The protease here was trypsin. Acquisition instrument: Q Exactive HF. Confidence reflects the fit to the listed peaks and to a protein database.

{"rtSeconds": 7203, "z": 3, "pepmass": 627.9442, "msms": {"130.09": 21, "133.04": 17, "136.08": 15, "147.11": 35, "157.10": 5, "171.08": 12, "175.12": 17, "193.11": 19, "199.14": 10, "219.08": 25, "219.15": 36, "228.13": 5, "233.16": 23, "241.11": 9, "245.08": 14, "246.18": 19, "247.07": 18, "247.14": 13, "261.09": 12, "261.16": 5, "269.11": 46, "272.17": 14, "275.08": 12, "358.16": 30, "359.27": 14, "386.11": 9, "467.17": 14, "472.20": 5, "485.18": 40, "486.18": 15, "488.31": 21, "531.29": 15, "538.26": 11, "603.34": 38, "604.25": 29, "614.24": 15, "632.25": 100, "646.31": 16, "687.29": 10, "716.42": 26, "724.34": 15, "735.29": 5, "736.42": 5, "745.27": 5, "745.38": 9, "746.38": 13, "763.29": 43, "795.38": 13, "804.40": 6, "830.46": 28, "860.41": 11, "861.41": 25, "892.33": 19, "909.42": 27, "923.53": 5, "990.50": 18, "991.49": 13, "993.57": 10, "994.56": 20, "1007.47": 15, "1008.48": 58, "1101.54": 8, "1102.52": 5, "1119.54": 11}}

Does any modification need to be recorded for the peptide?
Yes - carbamidomethylation on C8.

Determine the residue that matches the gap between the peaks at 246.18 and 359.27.
Gap: 113.09 | Match: leucine or isoleucine (L/I) | Residue mass: 113.08

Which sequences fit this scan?
HMSEFMEC[Carbamidomethyl]NLDELVK, probability 99%

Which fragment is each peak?
b5 at 632.25, b2 at 269.11, b6 at 763.29, b4 at 485.18, y5 at 603.34, y1 at 147.11, internal LDE at 358.16, a5 at 604.25, y7 at 830.46, y6 at 716.42, internal MS at 219.08, y4 at 488.31, y1-NH3 at 130.09, b7 at 892.33, y2 at 246.18, y8 at 990.50, imm C(cam) at 133.04, b5-H2O at 614.24, b4-H2O at 467.17, y3 at 359.27, internal DE at 245.08, internal ME at 261.09, internal C[Carbamidomethyl]N at 275.08, y9 at 1119.54, a2 at 241.11, y9-H2O at 1101.54, a6 at 735.29, b6-H2O at 745.27, y9-NH3 at 1102.52, internal NL at 228.13

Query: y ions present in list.
y1, y2, y3, y4, y5, y6, y7, y8 and y9.